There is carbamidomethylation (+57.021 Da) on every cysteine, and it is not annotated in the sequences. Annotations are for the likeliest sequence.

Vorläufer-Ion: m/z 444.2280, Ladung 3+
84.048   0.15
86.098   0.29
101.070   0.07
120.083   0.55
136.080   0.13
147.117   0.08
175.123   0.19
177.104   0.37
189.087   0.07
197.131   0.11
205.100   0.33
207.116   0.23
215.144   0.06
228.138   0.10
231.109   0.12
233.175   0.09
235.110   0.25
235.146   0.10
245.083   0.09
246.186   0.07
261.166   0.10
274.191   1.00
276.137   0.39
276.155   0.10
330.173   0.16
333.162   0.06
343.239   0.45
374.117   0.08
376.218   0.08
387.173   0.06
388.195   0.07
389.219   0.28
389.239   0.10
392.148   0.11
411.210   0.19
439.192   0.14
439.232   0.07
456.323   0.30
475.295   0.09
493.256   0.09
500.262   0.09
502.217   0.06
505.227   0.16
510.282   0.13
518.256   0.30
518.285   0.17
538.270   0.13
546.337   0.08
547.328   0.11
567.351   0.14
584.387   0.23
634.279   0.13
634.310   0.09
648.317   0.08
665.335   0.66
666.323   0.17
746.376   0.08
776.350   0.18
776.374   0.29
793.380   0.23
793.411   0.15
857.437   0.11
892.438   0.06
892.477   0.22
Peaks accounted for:
101.070	imm(Q)
120.083	imm(F)
177.104	a2
205.100	b2
235.110	internal AY
274.191	y2
276.137	b3
333.162	y5^2
388.195	y6-18^2
389.219	y3
392.148	internal FED
439.192	b4
518.256	y4
538.270	b5
648.317	b6-18
665.335	y5
666.323	b6
776.350	y6-17
793.380	y6
892.438	y7
Top hit: GFAYVQFEDVR, probability 90%
PTMs: none | Monoisotopic mass: 1329.6354 Da | Error: +20.1 ppm | Bond coverage: 8 of 10 | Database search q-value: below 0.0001 | Residues the ladder does not order: G1-F2, V10-R11

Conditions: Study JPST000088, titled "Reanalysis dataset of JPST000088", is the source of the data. The sample was obtained from Homo sapiens. Proteins were subjected to digestion with trypsin. Instrument | TripleTOF 5600.